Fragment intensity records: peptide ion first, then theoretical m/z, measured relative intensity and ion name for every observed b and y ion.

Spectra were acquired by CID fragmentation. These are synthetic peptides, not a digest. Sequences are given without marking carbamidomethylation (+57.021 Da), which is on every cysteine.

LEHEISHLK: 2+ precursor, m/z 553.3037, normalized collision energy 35
243.134 -- 2 b2
255.121 -- 1 b4++
260.197 -- 3 y2
355.179 -- 1 b6++
380.193 -- 8 b3
397.256 -- 2 y3
423.709 -- 11 b7++
432.240 -- 100 y7++
480.251 -- 7 b8++
484.288 -- 9 y4
496.762 -- 4 y8++
509.235 -- 6 b4
597.372 -- 10 y5
622.320 -- 7 b5
709.352 -- 2 b6
726.414 -- 15 y6
846.410 -- 4 b7
863.473 -- 12 y7
959.495 -- 9 b8
992.516 -- 1 y8

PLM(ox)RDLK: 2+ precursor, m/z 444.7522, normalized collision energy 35
147.113 -- 8 y1
211.144 -- 4 b2
257.644 -- 2 b4++
260.197 -- 64 y2
266.166 -- 4 y4++
315.157 -- 4 b5++
358.180 -- 5 b3
375.224 -- 5 y3
396.226 -- 13 y6++
514.281 -- 3 b4
531.325 -- 10 y4
629.308 -- 100 b5
678.360 -- 7 y5
742.392 -- 10 b6
791.444 -- 3 y6

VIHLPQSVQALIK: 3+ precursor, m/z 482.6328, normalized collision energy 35
147.113 -- 5 y1
187.144 -- 3 y3++
213.160 -- 3 b2
232.155 -- 1 b4++
260.197 -- 7 y2
280.681 -- 3 b5++
286.692 -- 5 y5++
336.226 -- 30 y6++
344.711 -- 47 b6++
350.219 -- 6 b3
373.281 -- 9 y3
379.742 -- 35 y7++
388.227 -- 38 b7++
437.761 -- 39 b8++
443.771 -- 4 y8++
444.318 -- 23 y4
463.303 -- 18 b4
492.298 -- 8 y9++
501.790 -- 7 b9++
537.309 -- 11 b10++
560.355 -- 4 b5
572.377 -- 100 y5
593.851 -- 20 b11++
617.369 -- 6 y11++
650.393 -- 10 b12++
671.445 -- 25 y6
673.911 -- 5 y12++
688.414 -- 15 b6
758.477 -- 57 y7
775.446 -- 17 b7
874.515 -- 4 b8
886.536 -- 1 y8
983.588 -- 1 y9
1073.610 -- 1 b10
1096.672 -- 1 y10
1186.694 -- 1 b11

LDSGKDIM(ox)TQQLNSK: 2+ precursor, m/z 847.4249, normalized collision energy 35
316.150 -- 3 b3
348.188 -- 6 y3
365.193 -- 1 b7++
373.172 -- 5 b4
438.710 -- 1 b8++
461.272 -- 7 y4
483.240 -- 1 y8++
489.234 -- 2 b9++
501.267 -- 10 b5
553.263 -- 4 b10++
589.330 -- 10 y5
597.295 -- 2 y10++
616.294 -- 11 b6
617.293 -- 3 b11++
661.343 -- 7 y11++
689.853 -- 16 y12++
717.389 -- 18 y6
729.378 -- 16 b7
733.369 -- 100 y13++
774.372 -- 10 b14++
790.883 -- 14 y14++
818.437 -- 23 y7
876.413 -- 6 b8
965.472 -- 10 y8
977.461 -- 7 b9
1078.556 -- 10 y9
1105.519 -- 11 b10
1193.583 -- 20 y10
1233.578 -- 9 b11
1321.678 -- 3 y11
1346.662 -- 8 b12
1378.699 -- 1 y12
1460.705 -- 4 b13
1465.732 -- 1 y13
1547.737 -- 2 b14

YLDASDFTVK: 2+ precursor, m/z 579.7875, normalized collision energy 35
246.181 -- 1 y2
277.155 -- 21 b2
305.166 -- 1 y5++
347.229 -- 1 y3
384.200 -- 1 y7++
392.182 -- 10 b3
441.714 -- 1 y8++
463.219 -- 5 b4
494.297 -- 2 y4
498.256 -- 1 y9++
550.251 -- 2 b5
609.324 -- 4 y5
665.278 -- 1 b6
696.356 -- 15 y6
767.393 -- 13 y7
812.346 -- 1 b7
882.420 -- 100 y8
913.394 -- 1 b8
995.504 -- 4 y9
1012.462 -- 2 b9

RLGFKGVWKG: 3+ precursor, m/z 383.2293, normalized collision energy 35
195.610 -- 1 y3++
204.134 -- 6 y2
245.145 -- 1 y4++
270.192 -- 7 b2
273.655 -- 4 y5++
301.692 -- 8 b5++
327.214 -- 9 b3
330.203 -- 11 b6++
337.703 -- 10 y6++
379.737 -- 1 b7++
390.214 -- 30 y3
411.237 -- 1 y7++
439.748 -- 1 y8++
472.777 -- 40 b8++
474.282 -- 100 b4
489.282 -- 9 y4
496.290 -- 2 y9++
536.824 -- 10 b9++
546.303 -- 75 y5
602.377 -- 34 b5
659.399 -- 2 b6
674.398 -- 1 y6
758.467 -- 2 b7
878.488 -- 1 y8
944.547 -- 1 b8

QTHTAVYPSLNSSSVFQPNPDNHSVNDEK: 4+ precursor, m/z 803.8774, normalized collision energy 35
270.132 -- 1 b5++
276.155 -- 4 y2
346.167 -- 1 y6++
353.156 -- 1 y9+++
367.172 -- 1 b3
385.507 -- 2 y10+++
391.182 -- 1 y3
401.198 -- 4 b7++
423.522 -- 1 y11+++
449.725 -- 4 b8++
455.872 -- 1 y12+++
468.220 -- 1 b4
471.717 -- 2 y8++
493.241 -- 5 b9++
505.225 -- 2 y4
529.231 -- 1 y9++
539.257 -- 2 b5
547.581 -- 1 y14+++
549.783 -- 13 b10++
577.757 -- 4 y10++
604.294 -- 3 y5
606.804 -- 15 b11++
634.779 -- 4 y11++
638.326 -- 12 b6
638.626 -- 12 y17+++
650.320 -- 9 b12++
667.636 -- 5 y18+++
683.305 -- 93 y12++
691.326 -- 5 y6
693.836 -- 14 b13++
705.651 -- 6 y19+++
737.352 -- 25 b14++
743.345 -- 14 y20+++
747.334 -- 16 y13++
772.356 -- 6 y21+++
786.886 -- 77 b15++
804.707 -- 1 y22+++
820.869 -- 100 y14++
828.385 -- 1 y7
841.395 -- 3 b23+++
859.061 -- 28 y23+++
860.420 -- 10 b16++
870.403 -- 42 y15++
870.405 -- 42 b24+++
892.084 -- 2 y24+++
898.442 -- 1 b8
903.428 -- 2 b25+++
913.919 -- 52 y16++
915.763 -- 10 y25+++
924.450 -- 47 b17++
941.442 -- 3 b26+++
942.428 -- 5 y8
949.446 -- 3 y26+++
957.435 -- 51 y17++
972.976 -- 3 b18++
979.785 -- 5 b27+++
985.474 -- 8 b9
1000.951 -- 26 y18++
1022.799 -- 2 b28+++
1028.815 -- 2 y28+++
1057.972 -- 56 y19++
1078.524 -- 1 b20++
1098.558 -- 11 b10
1114.514 -- 5 y20++
1154.507 -- 4 y10
1158.030 -- 6 y21++
1206.557 -- 8 y22++
1212.601 -- 1 b11
1261.588 -- 1 b23++
1268.550 -- 2 y11
1288.088 -- 1 y23++
1299.633 -- 1 b12
1305.104 -- 1 b24++
1337.623 -- 1 y24++
1354.639 -- 1 b25++
1365.603 -- 5 y12
1386.665 -- 1 b13
1411.660 -- 1 b26++
1423.665 -- 1 y26++
1492.194 -- 1 y27++
1533.695 -- 1 b28++
1847.892 -- 1 b17

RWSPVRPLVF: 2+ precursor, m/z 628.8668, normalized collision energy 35
265.155 -- 5 y2
313.674 -- 1 b5++
316.200 -- 1 y5++
343.188 -- 4 b2
391.725 -- 21 b6++
414.261 -- 2 y7++
430.220 -- 7 b3
440.251 -- 2 b7++
457.777 -- 1 y8++
475.292 -- 9 y4
496.793 -- 16 b8++
527.273 -- 2 b4
546.327 -- 100 b9++
631.393 -- 1 y5
730.461 -- 1 y6
782.442 -- 9 b6
827.514 -- 13 y7
879.495 -- 1 b7
914.546 -- 16 y8
992.579 -- 1 b8
1091.647 -- 3 b9
1100.625 -- 28 y9

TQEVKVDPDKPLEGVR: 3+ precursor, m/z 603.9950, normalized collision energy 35
175.119 -- 1 y1
230.114 -- 6 b2
274.187 -- 1 y2
287.171 -- 1 y5++
331.209 -- 5 y3
335.698 -- 6 y6++
343.198 -- 1 b6++
359.156 -- 4 b3
399.745 -- 15 y7++
400.711 -- 1 b7++
449.237 -- 1 b8++
457.259 -- 2 y8++
458.225 -- 4 b4
460.251 -- 4 y4
505.785 -- 100 y9++
563.299 -- 3 y10++
570.798 -- 4 b10++
573.336 -- 4 y5
586.320 -- 12 b5
612.833 -- 1 y11++
619.325 -- 1 b11++
670.388 -- 44 y6
675.867 -- 1 b12++
676.880 -- 9 y12++
685.388 -- 3 b6
726.414 -- 7 y13++
740.388 -- 1 b13++
768.899 -- 1 b14++
790.936 -- 33 y14++
798.483 -- 4 y7
800.415 -- 53 b7
818.433 -- 2 b15++
854.965 -- 1 y15++
897.468 -- 1 b8
913.510 -- 1 y8
1010.563 -- 2 y9
1012.495 -- 8 b9
1125.590 -- 1 y10
1140.589 -- 2 b10
1224.658 -- 1 y11
1352.753 -- 1 y12
1479.769 -- 1 b13

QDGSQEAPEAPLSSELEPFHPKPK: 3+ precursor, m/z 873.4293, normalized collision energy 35
301.114 -- 1 b3
372.261 -- 19 y3
388.146 -- 16 b4
425.750 -- 2 y7++
469.313 -- 8 y4
490.272 -- 1 y8++
516.205 -- 3 b5
546.814 -- 1 y9++
606.372 -- 1 y5
611.335 -- 6 y10++
645.247 -- 2 b6
654.851 -- 3 y11++
698.367 -- 7 y12++
716.285 -- 4 b7
803.435 -- 6 y14++
850.493 -- 17 y7
903.475 -- 1 y16++
952.002 -- 100 y17++
979.536 -- 3 y8
987.520 -- 31 y18++
1013.417 -- 3 b10
1052.042 -- 36 y19++
1075.487 -- 3 b20++
1092.620 -- 4 y9
1110.470 -- 3 b11
1116.071 -- 16 y20++
1124.014 -- 1 b21++
1159.587 -- 11 y21++
1188.061 -- 24 b22++
1188.098 -- 24 y22++
1223.554 -- 1 b12
1308.695 -- 3 y11
1310.586 -- 1 b13
1395.727 -- 1 y12
1397.618 -- 1 b14
1508.811 -- 1 y13
1605.864 -- 1 y14
1902.996 -- 1 y17

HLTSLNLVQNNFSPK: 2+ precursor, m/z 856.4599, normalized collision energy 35
244.166 -- 2 y2
251.150 -- 18 b2
331.198 -- 11 y3
352.198 -- 4 b3
390.224 -- 1 b7++
417.709 -- 1 y7++
439.230 -- 3 b4
467.243 -- 1 y8++
478.266 -- 4 y4
503.788 -- 1 b9++
552.314 -- 13 b5
560.809 -- 1 b10++
580.807 -- 1 y10++
592.309 -- 9 y5
617.831 -- 1 b11++
637.349 -- 1 y11++
666.357 -- 13 b6
680.865 -- 1 y12++
691.365 -- 2 b12++
706.352 -- 21 y6
731.388 -- 1 y13++
734.881 -- 2 b13++
779.441 -- 32 b7
783.407 -- 1 b14++
834.410 -- 50 y7
878.509 -- 28 b8
933.479 -- 43 y8
1006.568 -- 17 b9
1046.563 -- 21 y9
1120.611 -- 7 b10
1160.606 -- 48 y10
1234.654 -- 5 b11
1273.690 -- 10 y11
1360.722 -- 27 y12
1381.722 -- 17 b12
1461.770 -- 100 y13
1468.754 -- 25 b13
1574.854 -- 5 y14

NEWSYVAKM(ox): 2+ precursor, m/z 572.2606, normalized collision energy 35
166.053 -- 6 y1
244.093 -- 30 b2
294.148 -- 23 y2
314.162 -- 1 y5++
365.185 -- 39 y3
430.172 -- 51 b3
450.718 -- 13 y7++
464.254 -- 30 y4
489.738 -- 2 b8++
515.239 -- 4 y8++
517.204 -- 17 b4
627.317 -- 33 y5
680.267 -- 4 b5
714.349 -- 87 y6
779.336 -- 20 b6
850.373 -- 14 b7
900.428 -- 100 y7
978.468 -- 24 b8
1029.471 -- 1 y8

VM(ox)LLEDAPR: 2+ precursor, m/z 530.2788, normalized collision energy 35
175.119 -- 2 y1
229.622 -- 1 y4++
247.111 -- 29 b2
272.172 -- 14 y2
294.143 -- 1 y5++
343.209 -- 19 y3
360.195 -- 28 b3
407.227 -- 1 y7++
458.236 -- 19 y4
473.279 -- 16 b4
480.745 -- 17 y8++
587.278 -- 47 y5
602.322 -- 7 b5
700.362 -- 46 y6
717.349 -- 9 b6
788.386 -- 6 b7
813.446 -- 100 y7
885.439 -- 1 b8
960.482 -- 2 y8

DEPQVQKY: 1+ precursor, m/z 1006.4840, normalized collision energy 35
310.176 -- 1 y2
342.130 -- 1 b3
438.235 -- 5 y3
470.188 -- 5 b4
537.303 -- 7 y4
569.257 -- 19 b5
665.362 -- 1 y5
697.315 -- 11 b6
762.414 -- 100 y6
825.410 -- 3 b7
891.457 -- 33 y7